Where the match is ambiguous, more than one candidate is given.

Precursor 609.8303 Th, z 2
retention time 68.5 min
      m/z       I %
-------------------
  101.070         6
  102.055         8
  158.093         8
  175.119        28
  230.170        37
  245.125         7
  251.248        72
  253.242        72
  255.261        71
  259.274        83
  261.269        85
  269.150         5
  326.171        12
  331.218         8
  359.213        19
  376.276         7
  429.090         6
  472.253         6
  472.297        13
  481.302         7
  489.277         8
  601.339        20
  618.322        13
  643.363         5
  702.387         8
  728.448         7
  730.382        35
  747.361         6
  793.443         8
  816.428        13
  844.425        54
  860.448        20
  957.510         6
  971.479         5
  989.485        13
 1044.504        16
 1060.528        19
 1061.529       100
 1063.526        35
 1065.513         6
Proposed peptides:
1. (+229.16)-EIEENISR - secure
Molecular formula: C48[13C]4H88N13[15N]O19 | Explained intensity: 33% | From protein: Tektin (MGAL_10B025588, A0A8B6GPN2) | Protein positions: 291-298 | Species: Mytilus galloprovincialis | Observed mass: 1217.646 Da | Order taken from the database: none
Assignments:
m/z 102.06: immonium E
m/z 158.09: y1-NH3
m/z 175.12: y1
m/z 230.17: intact tag
m/z 245.13: y2-NH3
m/z 331.22: a1
m/z 359.21: b1
m/z 472.25: y4-NH3
m/z 472.30: b2
m/z 489.28: y4
m/z 601.34: b3
m/z 618.32: y5
m/z 702.39: a4
m/z 730.38: b4
m/z 747.36: y6
m/z 816.43: a5
m/z 844.43: b5
m/z 860.45: y7
m/z 957.51: b6

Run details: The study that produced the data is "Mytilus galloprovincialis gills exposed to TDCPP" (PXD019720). Sample organism: Mytilus galloprovincialis. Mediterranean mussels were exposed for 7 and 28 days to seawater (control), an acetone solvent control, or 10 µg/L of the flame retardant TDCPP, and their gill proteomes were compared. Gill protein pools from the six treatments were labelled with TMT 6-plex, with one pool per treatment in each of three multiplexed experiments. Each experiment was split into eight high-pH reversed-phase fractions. Experimental condition: run type: fraction series; material: gills; mixed conditions: control, solvent control (acetone) and TDCPP 10 µg/L at 7 and 28 days; extract: high pH reversed-phase peptide fraction; fraction: fraction 1. Protease used: trypsin. Source instrument: LTQ Orbitrap Elite.